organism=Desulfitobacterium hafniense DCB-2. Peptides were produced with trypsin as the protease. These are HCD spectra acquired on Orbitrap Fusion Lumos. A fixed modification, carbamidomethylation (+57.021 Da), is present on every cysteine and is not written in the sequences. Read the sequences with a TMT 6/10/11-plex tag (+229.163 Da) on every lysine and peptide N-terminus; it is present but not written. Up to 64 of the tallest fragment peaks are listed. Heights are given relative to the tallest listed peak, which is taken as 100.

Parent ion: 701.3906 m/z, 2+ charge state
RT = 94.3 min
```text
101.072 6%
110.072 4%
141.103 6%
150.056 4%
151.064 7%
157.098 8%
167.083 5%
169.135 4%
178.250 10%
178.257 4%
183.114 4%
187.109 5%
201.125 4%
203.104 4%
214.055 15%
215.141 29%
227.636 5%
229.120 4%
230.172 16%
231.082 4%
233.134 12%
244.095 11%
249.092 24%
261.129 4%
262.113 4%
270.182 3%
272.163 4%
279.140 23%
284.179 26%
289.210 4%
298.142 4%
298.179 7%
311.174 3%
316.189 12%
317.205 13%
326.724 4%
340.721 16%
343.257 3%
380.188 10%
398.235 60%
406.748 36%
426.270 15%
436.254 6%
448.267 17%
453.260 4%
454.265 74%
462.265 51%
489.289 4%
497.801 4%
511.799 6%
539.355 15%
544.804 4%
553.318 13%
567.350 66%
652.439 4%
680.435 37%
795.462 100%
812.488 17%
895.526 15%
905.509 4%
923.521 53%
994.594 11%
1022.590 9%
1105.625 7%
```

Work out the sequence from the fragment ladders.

Given a precursor m/z of 701.3906 and a charge of 2+, the neutral mass equals 1400.767 Da.

Start at 1.007 (a proton) and follow the b series from the N-terminus:
b1 317.205: +316.198 = S with the terminal +229.16
b2 454.265: +137.060 = H
b3 567.350: +113.085 = L/I
b4 680.435: +113.085 = L/I
b5 795.462: +115.027 = D
b6 923.521: +128.059 = Q
b7 1022.590: +99.069 = V
Whole peptide (MH+, less water) minus the last b ion: 361.17 = a stretch of undetermined residues

Partial sequence: SHLLDQV{361.17}. Read L as L or I.

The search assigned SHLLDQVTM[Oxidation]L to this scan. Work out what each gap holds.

TM[Oxidation]L accounts for the 361.17 gap (calc. 361.167).
Peptide mass: 1400.754 Da (calculated).

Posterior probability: 99%
Fragment assignments: b5+ = 795.462; b2+ = 454.265; b3+ = 567.350; b5++ = 398.235; b6+ = 923.521; b6++ = 462.265; b4+ = 680.435; y2-CH4SO+ = 215.141; int. TM[Oxidation] = 249.092; y2+ = 279.140; tag ion = 230.172; a2+ = 426.270; a6+ = 895.526; a3+ = 539.355; b8-H2O++ = 553.318; b1+ = 317.205; y3-CH4SO+ = 316.189; a7+ = 994.594; int. DQ = 244.095; y3+ = 380.188; b7+ = 1022.590; b8-H2O+ = 1105.625; b7++ = 511.799; Imm-Q = 101.072; b2-H2O+ = 436.254; int. VT-H2O = 183.114; y2-H2O+ = 261.129; a4+ = 652.439; Imm-H = 110.072; a1+ = 289.210; int. LD = 229.120; int. VT = 201.125; b6-H2O++ = 453.260; int. TM[Oxidation]-H2O = 231.082; b6-H2O+ = 905.509